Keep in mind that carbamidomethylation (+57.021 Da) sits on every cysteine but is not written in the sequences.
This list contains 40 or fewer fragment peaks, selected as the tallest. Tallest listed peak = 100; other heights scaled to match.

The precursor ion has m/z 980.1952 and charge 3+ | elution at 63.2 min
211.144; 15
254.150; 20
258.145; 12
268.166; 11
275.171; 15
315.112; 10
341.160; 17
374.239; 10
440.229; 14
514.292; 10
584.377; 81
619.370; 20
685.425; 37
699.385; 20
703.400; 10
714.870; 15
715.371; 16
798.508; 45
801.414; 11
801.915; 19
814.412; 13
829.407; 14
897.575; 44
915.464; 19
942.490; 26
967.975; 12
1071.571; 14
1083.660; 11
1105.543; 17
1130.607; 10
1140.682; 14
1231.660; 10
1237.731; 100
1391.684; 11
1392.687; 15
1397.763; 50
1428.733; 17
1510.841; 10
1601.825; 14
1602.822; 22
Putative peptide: VTALETAQTGVTANAICPGWVLTPLVQK 99%
Modified residues: only the fixed ones
Elemental formula: C131H216N34O40S
Theoretical neutral mass: 2937.5634 Da
Matched intensity: 69%
Backbone bonds with an ion: 13 of 27
Organism: Cupriavidus necator
Order taken from the database: V1-E5, T6-V11, T12-A15, P24-L25, Q27-K28
Peak identities:
1237.731	y11
584.377	y5
1397.763	y12
798.508	y7
897.575	y8
685.425	y6
254.150	b3-H2O
699.385	y12(2+)
619.370	y11(2+)
1428.733	b15
341.160	internal-PGW
211.144	internal-PL
275.171	y2
1071.571	b11
1140.682	y10
440.229	internal-PGWV
258.145	y2-NH3
1083.660	y9
514.292	b5
1510.841	y13
374.239	y3
315.112	internal-CPG

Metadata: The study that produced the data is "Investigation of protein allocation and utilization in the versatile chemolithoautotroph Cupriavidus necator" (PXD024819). Species of origin: Cupriavidus necator H16. Experimental condition: strain: H16 (DSM 428); genome: GCA_000009285.2; material: whole cells; setting: chemostat steady state; medium: minimal medium, ammonium limitation (fructose carbon source); dilution rate: 0.25 per hour. Protease for the digest: trypsin. Fragmentation was carried out by HCD, with Q Exactive HF as the instrument.